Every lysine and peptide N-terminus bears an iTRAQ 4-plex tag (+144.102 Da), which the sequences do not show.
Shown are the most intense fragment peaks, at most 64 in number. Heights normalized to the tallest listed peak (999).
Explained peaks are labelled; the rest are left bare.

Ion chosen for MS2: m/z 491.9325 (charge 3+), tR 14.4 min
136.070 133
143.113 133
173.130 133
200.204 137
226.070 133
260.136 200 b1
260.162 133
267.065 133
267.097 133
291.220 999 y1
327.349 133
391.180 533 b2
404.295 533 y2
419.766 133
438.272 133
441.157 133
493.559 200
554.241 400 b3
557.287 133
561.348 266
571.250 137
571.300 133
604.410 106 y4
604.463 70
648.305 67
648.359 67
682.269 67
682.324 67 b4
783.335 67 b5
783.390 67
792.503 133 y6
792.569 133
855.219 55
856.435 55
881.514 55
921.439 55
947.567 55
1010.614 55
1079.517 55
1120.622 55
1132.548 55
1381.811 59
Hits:
1) DMYQTSSLIK - 0.99
Monoisotopic mass: 1472.7789 Da
Precursor error: -2.2 ppm
Bond coverage: 8 of 9

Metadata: The sample originates from Corchorus olitorius. The sample: run type: fraction series; material: seedling extracellular matrix; extract: CaCl2-extracted cell wall proteins; itraq mix: uninfected control (114), Macrophomina phaseolina infected 24 h (115), 48 h (116), 96 h (117); fraction: SCX fraction 7. Protease: trypsin. Run on TripleTOF 6600.